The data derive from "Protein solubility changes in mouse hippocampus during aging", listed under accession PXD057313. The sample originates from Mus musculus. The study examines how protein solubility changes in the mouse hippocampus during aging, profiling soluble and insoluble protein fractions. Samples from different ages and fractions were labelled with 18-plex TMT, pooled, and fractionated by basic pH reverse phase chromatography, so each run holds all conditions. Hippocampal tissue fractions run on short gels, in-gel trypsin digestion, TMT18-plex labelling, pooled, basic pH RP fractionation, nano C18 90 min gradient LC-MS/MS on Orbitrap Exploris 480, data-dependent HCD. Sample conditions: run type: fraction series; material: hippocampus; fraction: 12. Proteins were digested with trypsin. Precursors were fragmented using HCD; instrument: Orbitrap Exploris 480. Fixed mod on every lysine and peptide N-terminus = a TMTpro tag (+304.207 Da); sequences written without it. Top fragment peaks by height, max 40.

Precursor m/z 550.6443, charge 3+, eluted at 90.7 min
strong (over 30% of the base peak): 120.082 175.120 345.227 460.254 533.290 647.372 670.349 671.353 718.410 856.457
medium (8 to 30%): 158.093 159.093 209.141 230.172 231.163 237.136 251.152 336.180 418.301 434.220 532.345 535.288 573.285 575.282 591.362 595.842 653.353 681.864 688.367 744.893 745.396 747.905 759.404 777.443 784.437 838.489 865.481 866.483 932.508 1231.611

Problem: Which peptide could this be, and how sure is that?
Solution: RFWPAIDDGLR (very high, 99%)

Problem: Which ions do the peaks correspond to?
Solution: 120.082 (Imm-F), 158.093 (y1-NH3), 159.093 (Imm-W), 175.120 (y1), 231.163 (b1^2), 345.227 (y3), 460.254 (y4), 575.282 (y5), 591.362 (b2-NH3), 595.842 (b7^2), 653.353 (b8^2), 670.349 (y6-H2O), 681.864 (b9^2), 688.367 (y6), 759.404 (y7), 777.443 (b3-NH3), 856.457 (y8)
Probably co-isolated: INDAFLHVMQR (3+, m/z 549.97): 434.220 (y3), 532.345 (b2), 533.290 (y4), 647.372 (b3), 718.410 (b4), 865.481 (b5)